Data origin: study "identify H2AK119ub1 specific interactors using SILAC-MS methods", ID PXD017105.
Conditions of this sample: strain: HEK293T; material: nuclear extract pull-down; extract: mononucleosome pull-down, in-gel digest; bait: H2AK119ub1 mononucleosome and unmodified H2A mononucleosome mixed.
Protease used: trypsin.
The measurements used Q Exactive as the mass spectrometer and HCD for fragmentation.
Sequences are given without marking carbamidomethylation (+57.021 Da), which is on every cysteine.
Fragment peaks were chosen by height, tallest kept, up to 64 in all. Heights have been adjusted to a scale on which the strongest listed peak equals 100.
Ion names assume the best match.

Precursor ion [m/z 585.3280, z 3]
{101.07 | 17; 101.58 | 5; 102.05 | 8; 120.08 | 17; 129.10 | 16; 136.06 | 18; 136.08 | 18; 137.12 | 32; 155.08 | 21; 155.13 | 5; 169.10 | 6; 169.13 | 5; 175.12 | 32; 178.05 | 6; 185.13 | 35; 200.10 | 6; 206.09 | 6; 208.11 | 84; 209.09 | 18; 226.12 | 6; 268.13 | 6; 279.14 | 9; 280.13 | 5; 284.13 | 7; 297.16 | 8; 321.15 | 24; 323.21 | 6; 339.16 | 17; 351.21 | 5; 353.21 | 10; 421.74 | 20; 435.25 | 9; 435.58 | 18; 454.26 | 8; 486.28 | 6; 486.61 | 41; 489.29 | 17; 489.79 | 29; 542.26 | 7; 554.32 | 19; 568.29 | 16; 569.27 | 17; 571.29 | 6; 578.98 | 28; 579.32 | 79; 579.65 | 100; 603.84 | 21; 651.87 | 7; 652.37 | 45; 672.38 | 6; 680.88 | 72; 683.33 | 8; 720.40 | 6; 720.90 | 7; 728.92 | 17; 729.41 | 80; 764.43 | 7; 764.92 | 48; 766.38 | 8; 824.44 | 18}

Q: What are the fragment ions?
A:
precursor-NH3+++ 579.65
b2-H2O 208.11
y13++ 729.41
precursor-H2O+++ 579.32
y12++ 680.88
y14++ 764.92
y11++ 652.37
y13+++ 486.61
y1 185.13
y8++ 489.79
y10++ 603.84
int(PG) 155.08
y7++ 421.74
y9++ 554.32
b2-NH3 209.09
a1 101.07
y3 353.21
b3-H2O 279.14
b3 297.16
E immonium 102.05
y13-NH3++ 720.90
b2 226.12
y12-NH3++ 672.38
y13-H2O++ 720.40
int(PA) 169.10
b3-NH3 280.13

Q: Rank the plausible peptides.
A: QPAPGPVEK[Label:13C(6)15N(2)]PPR[Label:13C(6)15N(4)]EPAR[Label:13C(6)15N(4)]
Certainty: high, 99%
Competing matches: nothing close